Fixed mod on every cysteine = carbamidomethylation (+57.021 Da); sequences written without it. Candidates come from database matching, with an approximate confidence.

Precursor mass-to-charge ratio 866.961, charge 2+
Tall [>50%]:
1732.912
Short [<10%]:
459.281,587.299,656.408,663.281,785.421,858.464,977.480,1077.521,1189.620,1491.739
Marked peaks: 1732.912 -> p, 1077.521 -> b(9), 656.408 -> y(6), 1491.739 -> y(13), 587.299 -> b(5), 858.464 -> p-NH3++
Sequence: KLDTENYNVVVVSPR, 0.60
Observed mass: 1731.907 Da

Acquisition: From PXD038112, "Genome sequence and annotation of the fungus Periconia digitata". The biological source of the sample is Periconia digitata. Digestion enzyme: trypsin. These spectra were measured on timsTOF Pro.